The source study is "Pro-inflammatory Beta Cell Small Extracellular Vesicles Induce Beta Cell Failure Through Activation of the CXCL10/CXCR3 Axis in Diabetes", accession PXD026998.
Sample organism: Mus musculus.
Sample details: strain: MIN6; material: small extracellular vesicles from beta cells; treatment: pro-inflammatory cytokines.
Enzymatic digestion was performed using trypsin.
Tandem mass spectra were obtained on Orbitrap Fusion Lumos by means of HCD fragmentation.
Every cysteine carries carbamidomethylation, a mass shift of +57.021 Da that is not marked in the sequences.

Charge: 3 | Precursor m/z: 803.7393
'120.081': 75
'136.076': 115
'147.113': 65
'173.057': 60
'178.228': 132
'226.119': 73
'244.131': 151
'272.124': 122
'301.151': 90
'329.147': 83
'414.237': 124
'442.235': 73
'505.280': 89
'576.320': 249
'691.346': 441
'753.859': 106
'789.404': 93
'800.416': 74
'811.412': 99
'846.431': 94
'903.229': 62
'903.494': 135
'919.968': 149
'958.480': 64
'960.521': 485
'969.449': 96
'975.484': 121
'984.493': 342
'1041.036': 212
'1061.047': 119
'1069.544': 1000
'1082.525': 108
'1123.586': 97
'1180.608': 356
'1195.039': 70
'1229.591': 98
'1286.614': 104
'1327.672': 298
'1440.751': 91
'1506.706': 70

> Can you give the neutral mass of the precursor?
Neutral mass = 3 × (m/z − 1.00728) = 2408.196 Da.

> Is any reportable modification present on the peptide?
Yes. On the peptide: deamidation on N1.

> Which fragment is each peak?
147.113 -> y1 +K | 505.280 -> y5 | 576.320 -> y6 +A | 691.346 -> y7 +D | 903.494 -> y9 +VL | 960.521 -> y10 +G | 1123.586 -> y11 +Y | 1180.608 -> y12 +G | 1327.672 -> y13 +F | 1440.751 -> y14 +L | 789.404 -> y15²⁺ +H | 846.431 -> y16²⁺ +N | 919.968 -> y17²⁺ +F | 984.493 -> y18²⁺ +E | 1041.036 -> y19²⁺ +L | 1069.544 -> y20²⁺ +G | 173.057 -> b2 +N(deam)G | 272.124 -> b3 +V | 329.147 -> b4 +G | 442.235 -> b5 +L | 969.449 -> b9 | 1082.525 -> b10 +L | 1229.591 -> b11 +F | 1286.614 -> b12 +G | 1506.706 -> b14 +YG | 753.859 -> b14²⁺ | 975.484 -> y18-H2O²⁺ | 1061.047 -> y20-NH3²⁺ | 244.131 -> a3 | 301.151 -> a4 | 414.237 -> a5 | 120.081 -> Imm-F | 136.076 -> Imm-Y

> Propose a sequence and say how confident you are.
N(deam)GVGLEFNHLFGYGVLDAGAMVK
Certainty: fairly confident

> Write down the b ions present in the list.
b2, b3, b4, b5, b9, b10, b11, b12 and b14.